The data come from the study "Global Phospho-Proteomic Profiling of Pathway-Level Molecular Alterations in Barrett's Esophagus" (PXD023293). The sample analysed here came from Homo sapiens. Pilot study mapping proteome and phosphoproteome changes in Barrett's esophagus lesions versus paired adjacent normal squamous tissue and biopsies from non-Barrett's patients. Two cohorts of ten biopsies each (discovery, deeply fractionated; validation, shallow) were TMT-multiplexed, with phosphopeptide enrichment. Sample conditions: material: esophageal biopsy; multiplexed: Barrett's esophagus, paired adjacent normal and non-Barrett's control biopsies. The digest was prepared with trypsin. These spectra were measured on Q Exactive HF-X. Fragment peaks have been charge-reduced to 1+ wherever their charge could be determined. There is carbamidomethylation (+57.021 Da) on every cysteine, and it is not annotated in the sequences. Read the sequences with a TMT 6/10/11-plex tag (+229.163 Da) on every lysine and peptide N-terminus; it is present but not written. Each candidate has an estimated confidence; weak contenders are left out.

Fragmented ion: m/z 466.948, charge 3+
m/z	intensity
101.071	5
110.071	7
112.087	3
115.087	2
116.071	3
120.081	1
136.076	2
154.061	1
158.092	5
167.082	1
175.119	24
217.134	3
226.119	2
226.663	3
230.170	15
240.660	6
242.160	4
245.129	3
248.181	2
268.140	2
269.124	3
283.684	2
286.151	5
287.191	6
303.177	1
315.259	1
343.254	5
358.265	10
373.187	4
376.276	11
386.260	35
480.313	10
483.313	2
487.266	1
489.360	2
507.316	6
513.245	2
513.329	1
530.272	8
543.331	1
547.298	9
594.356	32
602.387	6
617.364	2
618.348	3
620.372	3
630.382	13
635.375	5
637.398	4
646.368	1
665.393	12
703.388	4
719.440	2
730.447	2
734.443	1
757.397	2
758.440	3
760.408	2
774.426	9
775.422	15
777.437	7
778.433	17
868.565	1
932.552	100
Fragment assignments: 376.276 -> y(1), 507.316 -> y(2), 635.375 -> y(3), 734.443 -> y(4), 343.254 -> b(1), 480.313 -> b(2), 240.660 -> b(2)^2, 594.356 -> b(3), 665.393 -> b(4), 358.265 -> y(1)-18, 617.364 -> y(3)-18, 618.348 -> y(3)-17, 315.259 -> a(1), 637.398 -> a(4), 101.071 -> immonium Q, 110.071 -> immonium H, 230.170 -> tag ion
Assignment: LHNAVQMK (very strong)
Mods: only the fixed ones
Elemental formula: C56[13C]8H109N15[15N]2O15S
Bond coverage: 7 of 7
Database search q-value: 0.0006
Source protein: Macoilin (MACO1, Q8N5G2)
Species: Homo sapiens
Measured neutral mass: 1397.822 Da